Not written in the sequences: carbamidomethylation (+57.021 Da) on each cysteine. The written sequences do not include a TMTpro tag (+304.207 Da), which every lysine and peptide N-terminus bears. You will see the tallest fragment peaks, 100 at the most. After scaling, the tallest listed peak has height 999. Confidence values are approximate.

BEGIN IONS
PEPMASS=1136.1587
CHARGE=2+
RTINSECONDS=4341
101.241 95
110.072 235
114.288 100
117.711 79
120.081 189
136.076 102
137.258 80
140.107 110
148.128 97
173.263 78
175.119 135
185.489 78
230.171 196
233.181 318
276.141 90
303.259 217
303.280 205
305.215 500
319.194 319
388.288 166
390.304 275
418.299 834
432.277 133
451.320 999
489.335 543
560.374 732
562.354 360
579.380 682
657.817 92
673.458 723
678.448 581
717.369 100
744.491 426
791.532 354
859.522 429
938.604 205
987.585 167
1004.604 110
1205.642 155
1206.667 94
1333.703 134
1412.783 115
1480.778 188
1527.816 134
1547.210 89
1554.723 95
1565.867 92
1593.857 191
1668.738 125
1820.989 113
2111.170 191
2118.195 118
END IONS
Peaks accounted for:
- 451.320: y1+
- 418.299: b1+
- 560.374: b3+
- 673.458: b4+
- 579.380: y2+
- 678.448: y3+
- 489.335: b2+
- 305.215: intact tag
- 859.522: b6+
- 744.491: b5+
- 562.354: y2-NH3+
- 791.532: y4+
- 390.304: a1+
- 938.604: y5+
- 1593.857: b11+
- 120.081: imm. F
- 1480.778: b10+
- 987.585: b7+
- 1205.642: b8+
- 1527.816: y9+
- 1333.703: b9+
- 1412.783: y8+
- 1820.989: b13+
- 1565.867: a11+
What it could be:
#1 LAALADQW[Dioxidation]QFLVQK | 90%
Elemental formula: C93[13C]14H169N21[15N]4O28
Monoisotopic mass: 2270.2920 Da
Matched intensity: 70%
From protein: Spectrin alpha chain, non-erythrocytic 1 (SPTAN1, Q13813)
Organism: Homo sapiens
Measured neutral mass: 2270.303 Da
Residues the ladder does not order: none

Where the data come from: The origin of the sample is Homo sapiens. Cells heated 3 min at 8 temperatures (41–63 °C), freeze-thaw lysis, soluble fraction digested with Lys-C/trypsin, TMTpro 16-plex labeled (two cell lines per set), HiRIEF fractionation (pI 3-10), nanoLC C18 on Q Exactive HF, DDA top5 HCD. Recorded for this sample: material: cells; health: childhood B cell precursor acute lymphoblastic leukemia; extract: soluble protein after heat treatment; fraction: 55. The protease used was trypsin. For these measurements the instrument was Q Exactive HF and fragmentation was done by HCD.